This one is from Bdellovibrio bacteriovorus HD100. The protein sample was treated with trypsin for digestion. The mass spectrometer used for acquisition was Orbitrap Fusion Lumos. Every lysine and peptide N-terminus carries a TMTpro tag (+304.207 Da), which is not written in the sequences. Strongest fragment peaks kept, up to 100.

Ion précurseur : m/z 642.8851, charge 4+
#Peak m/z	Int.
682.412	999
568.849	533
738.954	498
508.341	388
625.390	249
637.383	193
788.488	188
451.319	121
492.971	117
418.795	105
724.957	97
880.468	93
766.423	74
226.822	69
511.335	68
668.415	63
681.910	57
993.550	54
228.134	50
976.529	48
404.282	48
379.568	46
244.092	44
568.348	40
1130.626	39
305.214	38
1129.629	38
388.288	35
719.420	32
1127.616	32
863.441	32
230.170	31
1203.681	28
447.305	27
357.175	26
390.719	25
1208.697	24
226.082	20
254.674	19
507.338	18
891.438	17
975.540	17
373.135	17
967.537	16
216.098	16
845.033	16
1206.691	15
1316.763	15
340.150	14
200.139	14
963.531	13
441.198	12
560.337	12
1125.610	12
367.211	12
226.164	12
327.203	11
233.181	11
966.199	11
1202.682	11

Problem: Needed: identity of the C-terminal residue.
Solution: K, lysine.

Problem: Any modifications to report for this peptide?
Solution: No, nothing to report.

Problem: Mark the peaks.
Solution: 451.319 = y1 +K; 226.164 = y1^2+; 508.341 = y2 +G; 254.674 = y2^2+; 637.383 = y3 +E; 766.423 = y4 +E; 880.468 = y5 +N; 993.550 = y6 +L; 404.282 = b1 +V; 418.795 = b2^2+ +K; 447.305 = b3^2+ +G; 511.335 = b4^2+ +Q; 568.849 = b5^2+ +D; 625.390 = b6^2+ +I; 682.412 = b7^2+ +N; 738.954 = b8^2+ +L; 788.488 = b9^2+ +V; 845.033 = b10^2+ +L; 863.441 = y5-17; 975.540 = y6-18; 976.529 = y6-17; 560.337 = b5-17^2+; 200.139 = internal IN-28; 216.098 = internal QD-28; 228.134 = internal IN; 244.092 = internal QD; 327.203 = internal NLV; 357.175 = internal QDI; 373.135 = internal NEE; 305.214 = whole tag

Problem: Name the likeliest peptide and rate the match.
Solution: VKGQDINLVLNEEGK
Conf.: 99%

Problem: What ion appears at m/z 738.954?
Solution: What appears at m/z 738.954 is b8^2+, namely the first 8 residues (VKGQDINL), charge 2+.

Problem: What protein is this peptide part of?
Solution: Uncharacterized protein (Bd2058, Q6MLF3), residues 359 to 373.

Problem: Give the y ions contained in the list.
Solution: y1, y2, y3, y4, y5 and y6.

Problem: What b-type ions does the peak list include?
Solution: b1, b2, b3, b4, b5, b6, b7, b8, b9 and b10.